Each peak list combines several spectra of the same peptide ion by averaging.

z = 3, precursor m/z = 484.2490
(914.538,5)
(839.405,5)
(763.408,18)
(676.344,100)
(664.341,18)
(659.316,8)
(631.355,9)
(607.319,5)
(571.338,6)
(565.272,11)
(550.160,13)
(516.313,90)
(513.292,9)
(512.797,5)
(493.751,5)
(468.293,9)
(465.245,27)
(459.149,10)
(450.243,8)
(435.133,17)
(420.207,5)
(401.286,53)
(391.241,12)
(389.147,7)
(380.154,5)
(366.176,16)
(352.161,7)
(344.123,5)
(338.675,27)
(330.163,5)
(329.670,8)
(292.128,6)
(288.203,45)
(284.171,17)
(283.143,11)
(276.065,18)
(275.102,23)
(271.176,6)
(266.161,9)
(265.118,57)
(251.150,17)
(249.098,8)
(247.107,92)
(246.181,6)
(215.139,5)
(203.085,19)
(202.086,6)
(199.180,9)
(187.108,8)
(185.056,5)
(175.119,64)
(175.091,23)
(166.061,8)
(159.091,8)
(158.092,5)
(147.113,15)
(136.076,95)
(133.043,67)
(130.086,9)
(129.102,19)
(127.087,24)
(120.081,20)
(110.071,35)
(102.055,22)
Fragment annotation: imm Y at 136.076; imm H at 110.071; b4 at 465.245; imm E at 102.055; y1-H2O at 129.102; b2 at 251.150; y2 at 284.171; b3 at 366.176; y1 at 147.113; y2-H2O at 266.161; y5 at 631.355; y4 at 468.293; y1-NH3 at 130.086; y8^2+ at 493.751
Possible peptides:
1) IHDVPEEYAIHK 99%
PTMs: none; Chemical formula: C66H99N17O20; Backbone bonds with an ion: 7 of 11; Residues whose order the peaks leave open: I1-H2, P5-E7, A9-I10

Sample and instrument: Species of origin: Escherichia coli. Ion dissociation was performed by HCD.